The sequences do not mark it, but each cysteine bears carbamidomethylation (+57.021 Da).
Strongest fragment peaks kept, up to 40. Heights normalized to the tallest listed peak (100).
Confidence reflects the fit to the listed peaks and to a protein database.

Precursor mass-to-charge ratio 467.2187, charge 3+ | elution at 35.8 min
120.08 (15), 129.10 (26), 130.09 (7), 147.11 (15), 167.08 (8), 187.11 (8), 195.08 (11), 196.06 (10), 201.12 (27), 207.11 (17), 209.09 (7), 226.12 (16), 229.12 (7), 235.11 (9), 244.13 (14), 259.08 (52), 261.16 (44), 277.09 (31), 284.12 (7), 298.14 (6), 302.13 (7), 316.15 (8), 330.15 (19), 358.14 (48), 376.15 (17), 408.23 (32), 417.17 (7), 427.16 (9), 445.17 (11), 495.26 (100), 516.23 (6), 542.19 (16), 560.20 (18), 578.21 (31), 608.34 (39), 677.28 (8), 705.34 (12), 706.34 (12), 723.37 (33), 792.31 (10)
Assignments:
147.11 y1+
261.16 y2+
408.23 y3+
495.26 y4+
608.34 y5+
723.37 y6+
277.09 b2+
376.15 b3+
578.21 b5+
677.28 b6+
792.31 b7+
129.10 y1-H2O+
130.09 y1-NH3+
244.13 y2-NH3+
706.34 y6-NH3+
259.08 b2-H2O+
358.14 b3-H2O+
445.17 b4-H2O+
560.20 b5-H2O+
187.11 internal VS
201.12 internal LS
207.11 internal SF-CO
229.12 internal DL
235.11 internal SF
284.12 internal VSD-H2O
302.13 internal VSD
417.17 internal SDVD
120.08 F immonium
Top hit: EM[Oxidation]VSDVDLSFNK (0.99)
Modified residues: oxidation on M2
Monoisotopic mass: 1398.6337 Da
Precursor error: +0.4 ppm
Backbone bonds with an ion: 9 of 11
From protein: Leucine-rich repeat-containing protein 40 (LRRC40, Q9H9A6)
Location: 449-460
Observed mass: 1398.634 Da
Residues the ladder does not order: E1-M2, S4-D5

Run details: Organism: Homo sapiens. The proteins underwent trypsin digestion. Fragment ions were generated by HCD.